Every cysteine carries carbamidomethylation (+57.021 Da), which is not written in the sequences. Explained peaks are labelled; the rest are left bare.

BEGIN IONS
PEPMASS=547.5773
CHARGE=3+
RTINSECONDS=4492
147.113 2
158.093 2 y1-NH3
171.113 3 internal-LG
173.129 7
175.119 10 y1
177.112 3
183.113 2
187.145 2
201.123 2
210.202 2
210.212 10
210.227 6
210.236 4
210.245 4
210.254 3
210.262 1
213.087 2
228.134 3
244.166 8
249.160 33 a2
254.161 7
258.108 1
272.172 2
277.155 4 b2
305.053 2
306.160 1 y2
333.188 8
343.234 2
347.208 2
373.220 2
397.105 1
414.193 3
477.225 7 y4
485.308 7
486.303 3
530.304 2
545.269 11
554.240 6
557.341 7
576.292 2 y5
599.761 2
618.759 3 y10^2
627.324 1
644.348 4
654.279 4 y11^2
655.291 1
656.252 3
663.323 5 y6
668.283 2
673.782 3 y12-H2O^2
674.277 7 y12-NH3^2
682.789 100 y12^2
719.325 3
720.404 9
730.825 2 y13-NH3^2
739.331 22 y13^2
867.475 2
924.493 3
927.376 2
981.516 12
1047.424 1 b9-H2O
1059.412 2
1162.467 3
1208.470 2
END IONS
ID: YLGAEYMQSVGNMR and a sodium ion in place of a proton (+21.982 Da), position not fixed by the fragments
Estimated probability: 90%
Taxon: Mus musculus; Observed mass: 1639.710 Da

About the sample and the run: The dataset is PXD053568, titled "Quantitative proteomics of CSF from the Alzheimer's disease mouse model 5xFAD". Source organism: Mus musculus. Sample details: material: cerebrospinal fluid. Protease used: trypsin. Acquired on Q Exactive HF with HCD.